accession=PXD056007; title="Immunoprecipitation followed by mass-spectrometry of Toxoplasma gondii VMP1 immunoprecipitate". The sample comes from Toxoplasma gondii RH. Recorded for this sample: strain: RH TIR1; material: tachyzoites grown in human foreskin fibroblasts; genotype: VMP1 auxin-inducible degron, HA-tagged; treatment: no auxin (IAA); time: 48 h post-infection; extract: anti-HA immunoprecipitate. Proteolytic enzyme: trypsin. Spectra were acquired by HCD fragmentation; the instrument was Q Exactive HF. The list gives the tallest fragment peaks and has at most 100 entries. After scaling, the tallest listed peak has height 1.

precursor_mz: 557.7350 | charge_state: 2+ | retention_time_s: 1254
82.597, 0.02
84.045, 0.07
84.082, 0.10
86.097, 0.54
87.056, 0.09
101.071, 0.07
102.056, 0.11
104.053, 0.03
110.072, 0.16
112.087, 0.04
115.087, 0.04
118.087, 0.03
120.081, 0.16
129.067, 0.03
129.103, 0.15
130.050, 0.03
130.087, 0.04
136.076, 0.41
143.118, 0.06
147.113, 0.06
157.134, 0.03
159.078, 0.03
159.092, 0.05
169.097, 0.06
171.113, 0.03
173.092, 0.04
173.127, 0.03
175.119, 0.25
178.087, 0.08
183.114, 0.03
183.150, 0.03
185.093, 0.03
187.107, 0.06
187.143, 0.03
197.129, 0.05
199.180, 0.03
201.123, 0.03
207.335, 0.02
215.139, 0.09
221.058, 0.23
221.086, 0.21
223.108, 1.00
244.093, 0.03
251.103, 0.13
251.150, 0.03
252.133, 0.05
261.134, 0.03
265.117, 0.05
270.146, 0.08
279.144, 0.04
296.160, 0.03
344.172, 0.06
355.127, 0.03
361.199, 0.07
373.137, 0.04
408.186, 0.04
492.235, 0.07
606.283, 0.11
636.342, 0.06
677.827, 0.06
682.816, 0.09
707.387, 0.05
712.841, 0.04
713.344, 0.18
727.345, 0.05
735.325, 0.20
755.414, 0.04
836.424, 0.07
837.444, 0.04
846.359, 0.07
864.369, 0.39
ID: SYEENMWR
Chance of being right: 99%
PTMs: none
Chemical formula: C48H67N13O16S
Precursor error: +0.5 ppm
Bonds covered: 6 of 7
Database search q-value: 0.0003
Source protein: Alveolin domain containing intermediate filament IMC6 (BN1205_087265, A0A0F7UR59)
Position in protein: 107-114
Stretches of unproven order: S1-Y2
Peak assignments: 175.119 = y1; 361.199 = y2; 492.235 = y3; 606.283 = y4; 735.325 = y5; 864.369 = y6; 251.103 = b2; 344.172 = y2-NH3; 846.359 = y6-H2O; 223.108 = a2; 244.093 = int. EN; 355.127 = int. EEN-H2O; 373.137 = int. EEN; 84.045 = imm(E-H2O); 87.056 = imm(N); 102.056 = imm(E); 104.053 = imm(M); 112.087 = imm(R-NH3); 136.076 = imm(Y); 159.092 = imm(W)